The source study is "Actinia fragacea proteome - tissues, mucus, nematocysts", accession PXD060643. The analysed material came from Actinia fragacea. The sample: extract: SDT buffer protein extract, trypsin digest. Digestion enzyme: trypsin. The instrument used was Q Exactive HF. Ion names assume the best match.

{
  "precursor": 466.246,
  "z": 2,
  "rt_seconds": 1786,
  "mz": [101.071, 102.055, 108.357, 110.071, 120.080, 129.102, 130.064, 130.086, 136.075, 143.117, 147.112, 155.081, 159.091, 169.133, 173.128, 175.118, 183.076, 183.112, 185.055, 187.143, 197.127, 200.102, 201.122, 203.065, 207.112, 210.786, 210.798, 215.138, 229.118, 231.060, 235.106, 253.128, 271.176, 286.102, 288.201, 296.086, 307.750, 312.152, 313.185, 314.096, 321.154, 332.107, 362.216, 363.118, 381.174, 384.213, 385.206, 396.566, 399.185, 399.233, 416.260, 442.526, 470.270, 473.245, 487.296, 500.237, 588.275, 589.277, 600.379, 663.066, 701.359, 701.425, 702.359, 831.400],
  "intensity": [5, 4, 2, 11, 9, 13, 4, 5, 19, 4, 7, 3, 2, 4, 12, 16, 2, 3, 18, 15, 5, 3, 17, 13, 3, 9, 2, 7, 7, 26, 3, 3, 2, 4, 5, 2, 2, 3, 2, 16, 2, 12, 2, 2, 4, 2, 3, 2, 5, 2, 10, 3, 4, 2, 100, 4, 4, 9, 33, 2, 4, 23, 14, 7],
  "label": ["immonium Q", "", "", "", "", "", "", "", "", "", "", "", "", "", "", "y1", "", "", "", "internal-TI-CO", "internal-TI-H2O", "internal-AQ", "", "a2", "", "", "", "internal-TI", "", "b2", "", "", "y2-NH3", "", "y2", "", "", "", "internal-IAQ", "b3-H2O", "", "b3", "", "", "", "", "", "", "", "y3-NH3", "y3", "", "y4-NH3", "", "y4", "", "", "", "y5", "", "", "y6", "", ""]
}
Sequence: DDTIAQLR - 99%
Molecular formula: C38H66N12O15
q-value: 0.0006
Protein: GRIP and coiled-coil domain-containing protein 2-like (LOC116301995, A0A6P8IJG5)
Order not shown by the fragments: none